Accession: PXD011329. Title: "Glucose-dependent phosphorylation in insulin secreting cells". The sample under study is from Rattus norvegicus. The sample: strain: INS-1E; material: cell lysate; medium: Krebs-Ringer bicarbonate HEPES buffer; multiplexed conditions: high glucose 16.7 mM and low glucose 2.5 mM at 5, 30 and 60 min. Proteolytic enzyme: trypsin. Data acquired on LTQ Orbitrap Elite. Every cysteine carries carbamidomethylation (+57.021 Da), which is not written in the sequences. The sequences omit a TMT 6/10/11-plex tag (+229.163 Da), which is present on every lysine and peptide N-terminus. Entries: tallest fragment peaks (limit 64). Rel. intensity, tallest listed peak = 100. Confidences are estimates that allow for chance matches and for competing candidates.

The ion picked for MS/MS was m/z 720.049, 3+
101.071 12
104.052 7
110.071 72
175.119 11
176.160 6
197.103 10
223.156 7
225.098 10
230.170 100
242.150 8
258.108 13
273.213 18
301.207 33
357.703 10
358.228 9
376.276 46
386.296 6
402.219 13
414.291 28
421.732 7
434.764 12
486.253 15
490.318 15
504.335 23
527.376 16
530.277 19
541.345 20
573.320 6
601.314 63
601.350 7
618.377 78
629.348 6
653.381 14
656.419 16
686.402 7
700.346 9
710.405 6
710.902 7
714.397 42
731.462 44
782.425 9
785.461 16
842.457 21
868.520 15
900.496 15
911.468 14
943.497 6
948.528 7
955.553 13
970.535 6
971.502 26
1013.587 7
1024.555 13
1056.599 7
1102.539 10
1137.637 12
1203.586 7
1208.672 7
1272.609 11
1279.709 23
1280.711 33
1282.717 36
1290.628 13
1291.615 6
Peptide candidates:
  GDGAALQEMTSHINQK, 99%
Calculated monoisotopic mass: 2157.1254 Da; Bonds covered: 13 of 15; Order not fixed by the main ion series: G1-D2, G3-A4
Annotated peaks:
* 101.071 = imm. Q
* 104.052 = imm. M
* 110.071 = imm. H
* 197.103 = internal SH-28
* 225.098 = internal SH
* 230.170 = whole tag
* 242.150 = internal LQ
* 258.108 = internal QE
* 376.276 = y1
* 402.219 = b2
* 434.764 = y5^2
* 504.335 = y2
* 530.277 = b4
* 573.320 = a5
* 601.314 = b5
* 601.350 = y3-17
* 618.377 = y3
* 686.402 = a6
* 714.397 = b6
* 731.462 = y4
* 842.457 = b7
* 868.520 = y5
* 955.553 = y6
* 971.502 = b8
* 1056.599 = y7
* 1102.539 = b9
* 1203.586 = b10
* 1272.609 = b11-18
* 1290.628 = b11